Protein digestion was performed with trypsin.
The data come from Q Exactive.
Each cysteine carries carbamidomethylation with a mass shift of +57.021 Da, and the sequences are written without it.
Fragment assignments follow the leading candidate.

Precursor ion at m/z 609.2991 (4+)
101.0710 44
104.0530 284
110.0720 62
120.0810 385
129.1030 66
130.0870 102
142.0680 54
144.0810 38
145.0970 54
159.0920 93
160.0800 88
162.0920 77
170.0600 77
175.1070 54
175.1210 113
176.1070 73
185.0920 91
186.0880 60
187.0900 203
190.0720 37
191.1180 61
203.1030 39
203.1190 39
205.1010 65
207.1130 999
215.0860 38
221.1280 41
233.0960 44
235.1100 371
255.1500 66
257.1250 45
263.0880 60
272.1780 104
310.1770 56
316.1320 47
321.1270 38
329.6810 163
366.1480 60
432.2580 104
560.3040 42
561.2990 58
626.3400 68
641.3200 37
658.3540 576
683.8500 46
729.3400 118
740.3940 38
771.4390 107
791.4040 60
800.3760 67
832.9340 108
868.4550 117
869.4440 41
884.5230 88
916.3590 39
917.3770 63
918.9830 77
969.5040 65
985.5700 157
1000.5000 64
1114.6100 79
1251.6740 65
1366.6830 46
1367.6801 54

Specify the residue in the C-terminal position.
Residue: arginine (R).

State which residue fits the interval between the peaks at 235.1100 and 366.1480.
The gap is 131.0380, which matches methionine (M), residue mass 131.0405.

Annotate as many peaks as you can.
175.1210	y1+ +R
432.2580	y3+ +KE
561.2990	y4+ +E
658.3540	y5+ +P
329.6810	y5++
771.4390	y6+ +L
884.5230	y7+ +L
985.5700	y8+ +T
1114.6100	y9+ +E
1251.6740	y10+ +H
626.3400	y10++
1366.6830	y11+ +D
683.8500	y11++
740.3940	y12++ +I
832.9340	y14++ +GQ
868.4550	y15++ +A
918.9830	y16++ +T
969.5040	y17++ +T
235.1100	b2+ +SF
366.1480	b3+ +M
641.3200	y5-NH3+
207.1130	a2+
175.1070	int TT-CO
185.0920	int TT-H2O
186.0880	int GQ
203.1030	int TT
205.1010	int MT-CO
215.0860	int MT-H2O
233.0960	int MT
257.1250	int AGQ
263.0880	int MM
101.0710	immonium Q
104.0530	immonium M
110.0720	immonium H
120.0810	immonium F
1367.6801	y11+ isotope

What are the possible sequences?
* SFMMTTAGQIDHETLLPEKER (almost certain)

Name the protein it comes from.
ATP-dependent 6-phosphofructokinase (emp-3, Q7SI23), residues 434 to 454.